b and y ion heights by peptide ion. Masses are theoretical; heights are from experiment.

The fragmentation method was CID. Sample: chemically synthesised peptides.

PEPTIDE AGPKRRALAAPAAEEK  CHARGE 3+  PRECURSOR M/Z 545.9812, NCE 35
226.12, Intensität 1 "b3"
274.14, Intensität 1 "y5^2+"
276.16, Intensität 8 "y2"
322.67, Intensität 1 "y6^2+"
333.71, Intensität 1 "b6^2+"
354.21, Intensität 1 "b4"
358.18, Intensität 1 "y7^2+"
369.23, Intensität 1 "b7^2+"
393.70, Intensität 1 "y8^2+"
405.20, Intensität 1 "y3"
425.77, Intensität 1 "b8^2+"
450.25, Intensität 1 "y9^2+"
461.29, Intensität 1 "b9^2+"
476.24, Intensität 1 "y4"
485.76, Intensität 1 "y10^2+"
496.81, Intensität 3 "b10^2+"
510.31, Intensität 1 "b5"
547.27, Intensität 1 "y5"
563.81, Intensität 1 "y11^2+"
580.85, Intensität 6 "b12^2+"
616.37, Intensität 9 "b13^2+"
641.86, Intensität 1 "y12^2+"
644.33, Intensität 2 "y6"
666.42, Intensität 1 "b6"
680.89, Intensität 100 "b14^2+"
705.91, Intensität 1 "y13^2+"
715.36, Intensität 1 "y7"
737.45, Intensität 3 "b7"
745.42, Intensität 47 "b15^2+"
754.44, Intensität 11 "y14^2+"
786.40, Intensität 1 "y8"
850.54, Intensität 1 "b8"
899.48, Intensität 1 "y9"
921.57, Intensität 1 "b9"
970.52, Intensität 1 "y10"
992.61, Intensität 1 "b10"
1089.66, Intensität 1 "b11"
1160.70, Intensität 1 "b12"

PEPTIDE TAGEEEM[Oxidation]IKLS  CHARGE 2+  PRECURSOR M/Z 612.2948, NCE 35
173.09, Intensität 1 "b2"
219.13, Intensität 13 "y2"
230.11, Intensität 2 "b3"
304.18, Intensität 1 "y5^2+"
347.23, Intensität 23 "y3"
359.16, Intensität 6 "b4"
368.70, Intensität 1 "y6^2+"
433.22, Intensität 1 "y7^2+"
460.31, Intensität 7 "y4"
488.20, Intensität 4 "b5"
503.23, Intensität 32 "b9^2+"
526.25, Intensität 14 "y9^2+"
559.77, Intensität 100 "b10^2+"
561.77, Intensität 4 "y10^2+"
607.35, Intensität 1 "y5"
617.24, Intensität 1 "b6"
736.39, Intensität 8 "y6"
764.28, Intensität 5 "b7"
865.43, Intensität 13 "y7"
877.36, Intensität 45 "b8"
994.48, Intensität 3 "y8"
1005.46, Intensität 58 "b9"
1051.50, Intensität 25 "y9"
1118.54, Intensität 2 "b10"
1122.53, Intensität 1 "y10"

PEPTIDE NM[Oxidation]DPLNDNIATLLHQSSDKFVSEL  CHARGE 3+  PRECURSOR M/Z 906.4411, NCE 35
261.14, Intensität 1 "y2"
262.09, Intensität 2 "b2"
348.18, Intensität 2 "y3"
377.11, Intensität 6 "b3"
419.22, Intensität 1 "y7^2+"
447.24, Intensität 1 "y4"
474.17, Intensität 1 "b4"
506.25, Intensität 1 "y9^2+"
570.28, Intensität 1 "y10^2+"
587.25, Intensität 3 "b5"
594.31, Intensität 1 "y5"
638.81, Intensität 6 "y11^2+"
695.35, Intensität 2 "y12^2+"
701.29, Intensität 3 "b6"
722.41, Intensität 4 "y6"
751.90, Intensität 4 "y13^2+"
789.88, Intensität 3 "b14^2+"
802.42, Intensität 8 "y14^2+"
816.32, Intensität 10 "b7"
837.44, Intensität 3 "y7"
837.94, Intensität 11 "y15^2+"
853.91, Intensität 6 "b15^2+"
897.43, Intensität 6 "b16^2+"
924.47, Intensität 1 "y8"
930.36, Intensität 2 "b8"
951.50, Intensität 7 "y17^2+"
998.46, Intensität 10 "b18^2+"
1009.02, Intensität 19 "y18^2+"
1011.50, Intensität 3 "y9"
1043.45, Intensität 2 "b9"
1062.50, Intensität 2 "b19^2+"
1066.04, Intensität 21 "y19^2+"
1114.48, Intensität 3 "b10"
1122.58, Intensität 8 "y20^2+"
1136.04, Intensität 3 "b20^2+"
1139.56, Intensität 2 "y10"
1171.11, Intensität 100 "y21^2+"
1185.57, Intensität 15 "b21^2+"
1215.53, Intensität 1 "b11"
1228.62, Intensität 73 "y22^2+"
1229.09, Intensität 73 "b22^2+"
1276.62, Intensität 3 "y11"
1302.14, Intensität 1 "y23^2+"
1328.62, Intensität 2 "b12"
1389.70, Intensität 1 "y12"
1441.70, Intensität 1 "b13"
1603.83, Intensität 1 "y14"
1674.87, Intensität 1 "y15"
1787.95, Intensität 1 "y16"
1880.88, Intensität 1 "b17"
1902.00, Intensität 1 "y17"

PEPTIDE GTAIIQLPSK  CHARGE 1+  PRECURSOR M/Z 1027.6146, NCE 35
331.20, Intensität 18 "y3"
343.20, Intensität 12 "b4"
444.28, Intensität 39 "y4"
456.28, Intensität 27 "b5"
572.34, Intensität 35 "y5"
584.34, Intensität 48 "b6"
685.42, Intensität 33 "y6"
697.42, Intensität 100 "b7"
794.48, Intensität 6 "b8"
798.51, Intensität 12 "y7"
869.55, Intensität 9 "y8"
881.51, Intensität 7 "b9"

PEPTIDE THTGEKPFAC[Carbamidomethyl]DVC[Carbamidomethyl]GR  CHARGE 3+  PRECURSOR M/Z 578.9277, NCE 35
175.12, Intensität 1 "y1"
199.10, Intensität 1 "b4^2+"
232.14, Intensität 1 "y2"
239.11, Intensität 18 "b2"
246.12, Intensität 1 "y4^2+"
327.66, Intensität 1 "b6^2+"
340.16, Intensität 3 "b3"
376.19, Intensität 1 "b7^2+"
383.65, Intensität 2 "y6^2+"
392.17, Intensität 2 "y3"
397.18, Intensität 1 "b4"
419.17, Intensität 1 "y7^2+"
449.72, Intensität 1 "b8^2+"
485.24, Intensität 12 "b9^2+"
491.24, Intensität 7 "y4"
492.70, Intensität 4 "y8^2+"
526.23, Intensität 2 "b5"
565.26, Intensität 2 "b10^2+"
605.28, Intensität 8 "y10^2+"
606.27, Intensität 5 "y5"
622.77, Intensität 3 "b11^2+"
654.32, Intensität 2 "b6"
669.80, Intensität 2 "y11^2+"
672.31, Intensität 1 "b12^2+"
698.31, Intensität 54 "y12^2+"
748.83, Intensität 100 "y13^2+"
751.37, Intensität 1 "b7"
752.32, Intensität 1 "b13^2+"
766.30, Intensität 6 "y6"
780.83, Intensität 1 "b14^2+"
817.36, Intensität 1 "y14^2+"
837.33, Intensität 4 "y7"
898.44, Intensität 1 "b8"
969.48, Intensität 1 "b9"
984.40, Intensität 1 "y8"
1081.46, Intensität 10 "y9"
1129.51, Intensität 1 "b10"
1209.55, Intensität 1 "y10"
1244.54, Intensität 1 "b11"

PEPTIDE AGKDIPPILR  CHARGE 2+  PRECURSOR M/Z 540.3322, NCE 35
175.12, Intensität 1 "y1"
243.14, Intensität 1 "b5^2+"
257.16, Intensität 4 "b3"
288.20, Intensität 2 "y2"
291.67, Intensität 1 "b6^2+"
298.20, Intensität 1 "y5^2+"
340.19, Intensität 1 "b7^2+"
372.19, Intensität 13 "b4"
401.29, Intensität 1 "y3"
412.26, Intensität 1 "y7^2+"
453.28, Intensität 1 "b9^2+"
476.30, Intensität 16 "y8^2+"
485.27, Intensität 51 "b5"
498.34, Intensität 5 "y4"
504.81, Intensität 6 "y9^2+"
582.32, Intensität 2 "b6"
595.39, Intensität 100 "y5"
679.38, Intensität 1 "b7"
708.48, Intensität 20 "y6"
792.46, Intensität 1 "b8"
823.50, Intensität 28 "y7"
905.55, Intensität 2 "b9"
951.60, Intensität 1 "y8"
1008.62, Intensität 1 "y9"

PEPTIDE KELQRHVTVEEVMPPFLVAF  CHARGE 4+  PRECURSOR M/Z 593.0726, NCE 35
166.09, Intensität 1 "y1"
186.12, Intensität 1 "b3^2+"
219.13, Intensität 1 "b5^3+"
237.12, Intensität 12 "y2"
250.15, Intensität 1 "b4^2+"
258.14, Intensität 1 "b2"
328.20, Intensität 1 "b5^2+"
331.53, Intensität 1 "b8^3+"
336.19, Intensität 1 "y3"
364.55, Intensität 1 "b9^3+"
371.23, Intensität 1 "b3"
407.56, Intensität 1 "b10^3+"
446.26, Intensität 2 "b7^2+"
449.28, Intensität 1 "y4"
450.58, Intensität 3 "b11^3+"
499.29, Intensität 1 "b4"
546.32, Intensität 2 "b9^2+"
559.63, Intensität 4 "b14^3+"
596.34, Intensität 1 "y5"
624.33, Intensität 1 "y16^3+"
655.39, Intensität 1 "b5"
675.36, Intensität 7 "b11^2+"
693.40, Intensität 4 "y6"
704.72, Intensität 1 "y18^3+"
724.90, Intensität 44 "b12^2+"
747.73, Intensität 2 "y19^3+"
790.42, Intensität 100 "b13^2+"
790.45, Intensität 100 "y7"
792.45, Intensität 6 "b6"
887.47, Intensität 1 "b15^2+"
891.52, Intensität 1 "b7"
921.49, Intensität 2 "y8"
961.00, Intensität 13 "b16^2+"
992.56, Intensität 1 "b8"
1017.55, Intensität 34 "b17^2+"
1020.56, Intensität 1 "y9"
1056.57, Intensität 1 "y18^2+"
1067.08, Intensität 2 "b18^2+"
1091.63, Intensität 1 "b9"
1102.60, Intensität 1 "b19^2+"
1121.09, Intensität 1 "y19^2+"
1220.67, Intensität 1 "b10"
1349.72, Intensität 1 "b11"
1579.83, Intensität 1 "b13"

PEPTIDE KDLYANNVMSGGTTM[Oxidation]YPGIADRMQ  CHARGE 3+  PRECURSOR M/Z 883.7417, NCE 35
275.13, Intensität 1 "y4^2+"
278.12, Intensität 2 "y2"
296.16, Intensität 1 "b5^2+"
353.18, Intensität 2 "b6^2+"
357.21, Intensität 7 "b3"
367.19, Intensität 2 "y6^2+"
410.20, Intensität 2 "b7^2+"
434.22, Intensität 13 "y3"
444.22, Intensität 28 "y8^2+"
520.28, Intensität 14 "b4"
525.26, Intensität 3 "b9^2+"
525.76, Intensität 13 "y9^2+"
549.24, Intensität 22 "y4"
591.31, Intensität 11 "b5"
597.28, Intensität 6 "b11^2+"
599.27, Intensität 6 "y10^2+"
620.28, Intensität 61 "y5"
649.80, Intensität 16 "y11^2+"
676.32, Intensität 12 "b13^2+"
700.32, Intensität 11 "y12^2+"
705.36, Intensität 12 "b6"
726.84, Intensität 16 "b14^2+"
728.83, Intensität 9 "y13^2+"
733.37, Intensität 14 "y6"
757.34, Intensität 15 "y14^2+"
790.39, Intensität 34 "y7"
800.86, Intensität 34 "y15^2+"
819.40, Intensität 40 "b7"
866.38, Intensität 100 "y16^2+"
887.44, Intensität 25 "y8"
915.91, Intensität 6 "y17^2+"
918.47, Intensität 26 "b8"
930.42, Intensität 5 "b17^2+"
958.93, Intensität 10 "b18^2+"
972.93, Intensität 9 "y18^2+"
1015.47, Intensität 42 "b19^2+"
1029.96, Intensität 16 "y19^2+"
1049.51, Intensität 29 "b9"
1050.50, Intensität 53 "y9"
1065.47, Intensität 16 "y20^2+"
1108.50, Intensität 19 "b21^2+"
1136.54, Intensität 24 "b10"
1147.01, Intensität 14 "y21^2+"
1186.55, Intensität 34 "b22^2+"
1193.56, Intensität 6 "b11"
1197.54, Intensität 24 "y10"
1203.55, Intensität 13 "y22^2+"
1252.07, Intensität 96 "b23^2+"
1298.59, Intensität 7 "y11"
1351.63, Intensität 8 "b13"
1399.63, Intensität 1 "y12"
1452.68, Intensität 4 "b14"
1513.68, Intensität 3 "y14"
1599.71, Intensität 4 "b15"
1600.71, Intensität 5 "y15"
1731.75, Intensität 2 "y16"
1762.78, Intensität 13 "b16"
1944.86, Intensität 1 "y18"

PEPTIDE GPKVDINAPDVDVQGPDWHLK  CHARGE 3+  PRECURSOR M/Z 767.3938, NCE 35
249.14, Intensität 1 "b5^2+"
260.20, Intensität 3 "y2"
283.18, Intensität 4 "b3"
292.17, Intensität 1 "y4^2+"
349.68, Intensität 1 "y5^2+"
362.70, Intensität 1 "b7^2+"
382.24, Intensität 9 "b4"
397.26, Intensität 7 "y3"
398.21, Intensität 8 "y6^2+"
398.22, Intensität 8 "b8^2+"
446.75, Intensität 1 "b9^2+"
490.75, Intensität 6 "y8^2+"
497.27, Intensität 11 "b5"
504.26, Intensität 2 "b10^2+"
540.29, Intensität 21 "y9^2+"
553.80, Intensität 5 "b11^2+"
583.34, Intensität 26 "y4"
597.80, Intensität 5 "y10^2+"
610.36, Intensität 15 "b6"
611.31, Intensität 20 "b12^2+"
647.33, Intensität 22 "y11^2+"
660.84, Intensität 17 "b13^2+"
698.36, Intensität 4 "y5"
704.85, Intensität 3 "y12^2+"
724.40, Intensität 24 "b7"
724.87, Intensität 24 "b14^2+"
753.37, Intensität 57 "y13^2+"
753.38, Intensität 57 "b15^2+"
788.89, Intensität 5 "y14^2+"
795.41, Intensität 78 "y6"
795.44, Intensität 78 "b8"
801.91, Intensität 2 "b16^2+"
852.44, Intensität 100 "y7"
859.42, Intensität 17 "b17^2+"
892.49, Intensität 1 "b9"
902.45, Intensität 13 "y16^2+"
952.46, Intensität 7 "b18^2+"
959.97, Intensität 26 "y17^2+"
980.49, Intensität 27 "y8"
1007.52, Intensität 12 "b10"
1020.99, Intensität 26 "b19^2+"
1073.55, Intensität 4 "y19^2+"
1079.56, Intensität 15 "y9"
1106.58, Intensität 8 "b11"
1122.08, Intensität 1 "y20^2+"
1194.59, Intensität 18 "y10"
1221.61, Intensität 17 "b12"
1293.66, Intensität 2 "y11"
1320.68, Intensität 10 "b13"
1408.69, Intensität 2 "y12"
1448.74, Intensität 3 "b14"
1505.74, Intensität 5 "y13"
1505.76, Intensität 5 "b15"
1690.82, Intensität 1 "y15"
1717.84, Intensität 1 "b17"

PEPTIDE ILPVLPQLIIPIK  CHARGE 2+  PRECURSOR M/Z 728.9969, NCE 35
227.18, Intensität 1 "b2"
324.23, Intensität 1 "b3"
357.25, Intensität 3 "y3"
423.30, Intensität 4 "b4"
461.31, Intensität 1 "y8^2+"
470.33, Intensität 4 "y4"
517.85, Intensität 1 "y9^2+"
536.38, Intensität 8 "b5"
583.42, Intensität 1 "y5"
615.91, Intensität 100 "y11^2+"
633.43, Intensität 1 "b6"
672.45, Intensität 2 "y12^2+"
696.50, Intensität 1 "y6"
761.49, Intensität 1 "b7"
874.58, Intensität 1 "b8"
921.61, Intensität 14 "y8"
987.66, Intensität 4 "b9"
1034.70, Intensität 3 "y9"
1100.74, Intensität 4 "b10"
1133.77, Intensität 1 "y10"
1197.80, Intensität 1 "b11"
1230.82, Intensität 10 "y11"
1310.88, Intensität 1 "b12"

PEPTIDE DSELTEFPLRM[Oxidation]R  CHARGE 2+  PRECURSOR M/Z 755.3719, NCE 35
322.15, Intensität 1 "y2"
332.11, Intensität 2 "b3"
418.23, Intensität 9 "y6^2+"
445.19, Intensität 2 "b4"
478.26, Intensität 1 "y3"
482.76, Intensität 1 "y7^2+"
533.28, Intensität 1 "y8^2+"
546.24, Intensität 2 "b5"
589.82, Intensität 16 "y9^2+"
591.34, Intensität 1 "y4"
594.80, Intensität 1 "b10^2+"
654.34, Intensität 1 "y10^2+"
668.32, Intensität 1 "b11^2+"
675.28, Intensität 3 "b6"
688.39, Intensität 6 "y5"
697.86, Intensität 100 "y11^2+"
822.35, Intensität 1 "b7"
835.46, Intensität 4 "y6"
919.40, Intensität 1 "b8"
964.50, Intensität 1 "y7"
1032.49, Intensität 1 "b9"
1065.55, Intensität 1 "y8"
1178.64, Intensität 1 "y9"
1188.59, Intensität 3 "b10"
1307.68, Intensität 1 "y10"
1335.62, Intensität 2 "b11"